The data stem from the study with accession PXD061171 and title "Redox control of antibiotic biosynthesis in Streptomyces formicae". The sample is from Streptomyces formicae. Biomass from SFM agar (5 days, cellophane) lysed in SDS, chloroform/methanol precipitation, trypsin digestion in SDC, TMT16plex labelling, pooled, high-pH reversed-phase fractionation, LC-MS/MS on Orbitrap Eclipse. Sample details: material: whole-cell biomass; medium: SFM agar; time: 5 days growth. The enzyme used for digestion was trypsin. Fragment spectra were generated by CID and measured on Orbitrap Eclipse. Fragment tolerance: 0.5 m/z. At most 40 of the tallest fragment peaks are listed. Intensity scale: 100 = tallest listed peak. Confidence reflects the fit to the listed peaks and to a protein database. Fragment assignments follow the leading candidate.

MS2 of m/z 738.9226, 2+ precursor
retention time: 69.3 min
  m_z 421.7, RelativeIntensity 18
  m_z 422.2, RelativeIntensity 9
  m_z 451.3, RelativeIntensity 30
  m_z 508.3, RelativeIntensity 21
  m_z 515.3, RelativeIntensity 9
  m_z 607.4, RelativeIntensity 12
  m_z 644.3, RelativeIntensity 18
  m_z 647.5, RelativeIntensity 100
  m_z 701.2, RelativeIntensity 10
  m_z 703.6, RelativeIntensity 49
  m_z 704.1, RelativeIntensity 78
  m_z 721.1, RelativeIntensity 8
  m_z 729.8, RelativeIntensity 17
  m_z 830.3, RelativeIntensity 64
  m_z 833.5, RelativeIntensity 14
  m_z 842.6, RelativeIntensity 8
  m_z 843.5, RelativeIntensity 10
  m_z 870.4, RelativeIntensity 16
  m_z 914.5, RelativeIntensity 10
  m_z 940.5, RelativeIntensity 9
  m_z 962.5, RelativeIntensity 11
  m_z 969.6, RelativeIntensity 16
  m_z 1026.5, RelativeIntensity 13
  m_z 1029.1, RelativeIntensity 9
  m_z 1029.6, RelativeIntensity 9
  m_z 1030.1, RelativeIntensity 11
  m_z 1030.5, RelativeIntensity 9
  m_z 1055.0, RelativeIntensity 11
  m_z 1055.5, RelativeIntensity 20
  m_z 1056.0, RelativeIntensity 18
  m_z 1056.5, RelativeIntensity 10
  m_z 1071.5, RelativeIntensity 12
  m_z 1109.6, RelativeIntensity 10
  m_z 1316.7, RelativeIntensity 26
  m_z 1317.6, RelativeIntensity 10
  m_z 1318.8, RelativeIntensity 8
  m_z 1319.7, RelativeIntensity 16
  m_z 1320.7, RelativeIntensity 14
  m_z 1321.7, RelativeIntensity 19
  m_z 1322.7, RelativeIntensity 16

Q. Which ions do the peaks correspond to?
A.
y1 451.3
y2 508.3
y3 607.4
y6 940.5
y7 1071.5
b5 870.4
b6 969.6
b7 1026.5
prec-H2O++ 729.8

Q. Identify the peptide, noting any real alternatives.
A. [TMTpro]-TMGFEVGK[TMTpro] (near certain, 99%)

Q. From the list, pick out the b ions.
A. b5, b6 and b7.

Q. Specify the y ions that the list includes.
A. y1, y2, y3, y6 and y7.